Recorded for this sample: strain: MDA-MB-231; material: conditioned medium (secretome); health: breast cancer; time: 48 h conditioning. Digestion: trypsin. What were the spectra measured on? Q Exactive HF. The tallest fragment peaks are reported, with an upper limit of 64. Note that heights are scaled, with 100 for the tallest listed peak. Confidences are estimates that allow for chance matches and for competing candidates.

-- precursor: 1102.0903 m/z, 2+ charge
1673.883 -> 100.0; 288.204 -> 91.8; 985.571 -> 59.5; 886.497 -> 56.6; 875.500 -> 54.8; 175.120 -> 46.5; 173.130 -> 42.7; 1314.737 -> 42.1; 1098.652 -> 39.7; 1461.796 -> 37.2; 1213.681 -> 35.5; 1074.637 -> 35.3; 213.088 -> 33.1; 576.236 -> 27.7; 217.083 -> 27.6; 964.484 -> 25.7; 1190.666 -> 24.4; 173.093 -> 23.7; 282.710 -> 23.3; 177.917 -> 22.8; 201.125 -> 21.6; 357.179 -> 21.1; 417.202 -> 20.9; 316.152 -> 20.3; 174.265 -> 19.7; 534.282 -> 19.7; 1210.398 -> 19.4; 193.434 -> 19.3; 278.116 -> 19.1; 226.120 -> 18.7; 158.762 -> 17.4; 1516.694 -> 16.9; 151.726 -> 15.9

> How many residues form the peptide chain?
It contains 19 residues.

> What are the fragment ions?
1673.883 -> y14; 288.204 -> y2; 985.571 -> y8; 886.497 -> y7; 175.120 -> y1; 173.130 -> a2; 1314.737 -> y11; 1098.652 -> y9; 1461.796 -> y12; 1213.681 -> y10; 213.088 -> internal-PD; 576.236 -> internal-PDFTD; 217.083 -> internal-DT; 201.125 -> b2; 417.202 -> internal-SLDT; 316.152 -> internal-SLD

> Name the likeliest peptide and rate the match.
* ISLDTPDFTDIVLQLEDIR 0.99

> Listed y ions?
y1, y2, y7, y8, y9, y10, y11, y12 and y14.

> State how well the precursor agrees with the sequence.
Expected m/z 1102.0783; deviation +10.9 ppm.